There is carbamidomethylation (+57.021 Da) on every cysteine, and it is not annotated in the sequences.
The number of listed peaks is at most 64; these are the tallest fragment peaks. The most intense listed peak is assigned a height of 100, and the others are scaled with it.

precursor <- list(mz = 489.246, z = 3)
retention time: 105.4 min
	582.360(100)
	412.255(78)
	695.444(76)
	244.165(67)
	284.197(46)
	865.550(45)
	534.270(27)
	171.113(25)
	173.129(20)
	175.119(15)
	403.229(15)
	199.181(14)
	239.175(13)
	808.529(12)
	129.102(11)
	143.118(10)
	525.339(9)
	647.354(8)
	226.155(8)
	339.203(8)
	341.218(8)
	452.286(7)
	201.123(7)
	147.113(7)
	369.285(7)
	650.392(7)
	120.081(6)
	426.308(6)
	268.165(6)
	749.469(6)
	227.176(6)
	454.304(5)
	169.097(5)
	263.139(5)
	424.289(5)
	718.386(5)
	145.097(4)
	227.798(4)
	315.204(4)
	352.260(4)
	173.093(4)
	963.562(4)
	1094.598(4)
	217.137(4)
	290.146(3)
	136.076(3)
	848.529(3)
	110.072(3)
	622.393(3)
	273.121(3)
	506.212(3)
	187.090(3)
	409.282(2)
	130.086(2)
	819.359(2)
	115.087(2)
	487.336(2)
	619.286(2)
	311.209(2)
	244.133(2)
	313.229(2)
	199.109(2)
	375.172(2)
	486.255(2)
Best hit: MMKDLEALMLDR [high]
Monoisotopic mass: 1464.7139 Da
Intensity explained: 10%
Backbone bonds with an ion: 7 of 11
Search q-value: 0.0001
Protein: Phosphoglucomutase-1 (Pgm1, Q9D0F9)
Species: Mus musculus
Order taken from the database: M1-D4, L5-E6
Annotated peaks: y1 at 175.12, y2 at 290.15, y3 at 403.23, y4 at 534.27, y5 at 647.35, y6 at 718.39, b4 at 506.21, y2-NH3 at 273.12, b3-H2O++ at 187.09
Probable second peptide in the scan: LGLLGLPAPK (2+), giving y1 at 147.11, b2 at 171.11, y2 at 244.17, b3 at 284.20, y3 at 315.20, y4 at 412.26, b5 at 454.30, y5 at 525.34, y6 at 582.36, y7 at 695.44, y8 at 808.53, y9 at 865.55

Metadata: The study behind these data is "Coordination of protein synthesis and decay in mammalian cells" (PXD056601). Organism: Mus musculus. Protease used: trypsin. Measured on Orbitrap Exploris 480 (HCD).